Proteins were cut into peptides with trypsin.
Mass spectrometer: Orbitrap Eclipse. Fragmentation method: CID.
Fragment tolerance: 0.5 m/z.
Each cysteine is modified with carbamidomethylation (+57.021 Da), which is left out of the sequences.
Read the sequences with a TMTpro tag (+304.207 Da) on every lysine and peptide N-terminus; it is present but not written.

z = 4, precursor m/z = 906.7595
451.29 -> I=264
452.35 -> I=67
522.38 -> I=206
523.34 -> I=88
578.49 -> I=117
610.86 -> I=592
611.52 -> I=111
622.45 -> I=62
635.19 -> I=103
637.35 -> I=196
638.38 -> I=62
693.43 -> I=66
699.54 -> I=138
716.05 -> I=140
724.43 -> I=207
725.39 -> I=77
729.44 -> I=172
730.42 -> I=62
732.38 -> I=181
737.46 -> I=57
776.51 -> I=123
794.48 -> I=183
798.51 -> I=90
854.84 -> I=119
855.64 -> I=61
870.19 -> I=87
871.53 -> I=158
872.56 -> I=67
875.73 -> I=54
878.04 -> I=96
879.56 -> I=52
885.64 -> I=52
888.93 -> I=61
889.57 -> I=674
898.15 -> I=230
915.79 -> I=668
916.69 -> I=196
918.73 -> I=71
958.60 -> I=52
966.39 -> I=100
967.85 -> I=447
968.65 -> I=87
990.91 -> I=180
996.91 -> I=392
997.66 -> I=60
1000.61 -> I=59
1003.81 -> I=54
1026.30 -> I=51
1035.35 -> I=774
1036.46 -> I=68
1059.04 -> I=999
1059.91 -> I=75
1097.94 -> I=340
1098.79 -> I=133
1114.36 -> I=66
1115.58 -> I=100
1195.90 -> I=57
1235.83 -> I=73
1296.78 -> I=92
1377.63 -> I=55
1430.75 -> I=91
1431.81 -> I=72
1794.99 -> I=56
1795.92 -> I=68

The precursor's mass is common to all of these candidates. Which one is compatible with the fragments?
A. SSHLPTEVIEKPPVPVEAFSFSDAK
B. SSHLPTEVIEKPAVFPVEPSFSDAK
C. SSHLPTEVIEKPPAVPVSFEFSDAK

Answer: C
Matched b and y ion counts: 23 for A, 23 for B and 28 for C.

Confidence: 99%
Annotated peaks:
- y1+, 451.29
- y1+ isotope, 452.35
- y2+, 522.38
- y2+ isotope, 523.34
- b8++, 578.49
- b9++, 635.19
- y3+, 637.35
- y3+ isotope, 638.38
- b10++, 699.54
- y10++, 716.05
- y4+, 724.43
- y4+ isotope, 725.39
- b4+, 729.44
- b4+ isotope, 730.42
- b15+++, 732.38
- a5+, 798.51
- y5+, 871.53
- y5+ isotope, 872.56
- y14-H2O++, 888.93
- y14++, 898.15
- b11++, 915.79
- b21+++, 967.85
- b22+++, 996.91
- y6+, 1000.61
- b23+++, 1035.35
- b24+++, 1059.04
- b15++, 1097.94
- y15++, 1114.36
- b17++, 1195.90
- y10+, 1430.75
- y10+ isotope, 1431.81
- y14+, 1794.99
- y14+ isotope, 1795.92